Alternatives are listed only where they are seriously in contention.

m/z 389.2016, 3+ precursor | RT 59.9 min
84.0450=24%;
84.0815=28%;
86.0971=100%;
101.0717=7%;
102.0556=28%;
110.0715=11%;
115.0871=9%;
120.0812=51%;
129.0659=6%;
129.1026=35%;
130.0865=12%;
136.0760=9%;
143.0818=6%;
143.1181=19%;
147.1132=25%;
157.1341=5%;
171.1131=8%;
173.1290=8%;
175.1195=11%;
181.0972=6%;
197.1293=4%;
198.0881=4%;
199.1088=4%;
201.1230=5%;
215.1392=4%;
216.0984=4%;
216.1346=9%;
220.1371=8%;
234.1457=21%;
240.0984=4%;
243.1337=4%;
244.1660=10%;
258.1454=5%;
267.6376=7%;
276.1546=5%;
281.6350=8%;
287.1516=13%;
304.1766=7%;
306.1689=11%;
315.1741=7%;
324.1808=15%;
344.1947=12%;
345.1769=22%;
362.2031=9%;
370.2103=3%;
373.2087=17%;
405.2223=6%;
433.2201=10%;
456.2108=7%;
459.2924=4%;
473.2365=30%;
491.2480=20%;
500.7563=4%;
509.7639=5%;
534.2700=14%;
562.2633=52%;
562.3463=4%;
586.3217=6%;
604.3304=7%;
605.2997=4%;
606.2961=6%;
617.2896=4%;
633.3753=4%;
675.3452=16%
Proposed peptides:
#1 FREELEQSK	0.99
Modifications: none | Molecular formula: C50H80N14O18 | Intensity explained: 72% | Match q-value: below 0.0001 | Species: Mus musculus | Neutral mass: 1164.583 Da | Residues the ladder does not order: none
Annotated peaks:
m/z 84.0450: E-H2O immonium
m/z 84.0815: K-NH3 immonium
m/z 86.0971: L/I immonium
m/z 101.0717: Q immonium
m/z 102.0556: E immonium
m/z 120.0812: F immonium
m/z 129.1026: y1-H2O
m/z 130.0865: y1-NH3
m/z 147.1132: y1
m/z 198.0881: internal QS-H2O
m/z 215.1392: internal EL-CO
m/z 216.0984: internal QS
m/z 216.1346: y2-H2O
m/z 234.1457: y2
m/z 243.1337: internal EL
m/z 281.6350: b4²⁺
m/z 287.1516: b2-NH3
m/z 304.1766: b2
m/z 344.1947: y3-H2O
m/z 345.1769: y3-NH3
m/z 362.2031: y3
m/z 405.2223: a3
m/z 433.2201: b3
m/z 473.2365: y4-H2O
m/z 491.2480: y4
m/z 500.7563: y8-H2O²⁺
m/z 509.7639: y8²⁺
m/z 534.2700: a4
m/z 562.2633: b4
m/z 586.3217: y5-H2O
m/z 604.3304: y5
m/z 675.3452: b5

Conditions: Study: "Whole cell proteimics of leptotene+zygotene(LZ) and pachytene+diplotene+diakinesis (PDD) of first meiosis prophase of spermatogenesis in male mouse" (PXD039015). Sample: Mus musculus. Protease for the digest: trypsin. MS/MS on Q Exactive Plus, fragmentation by HCD.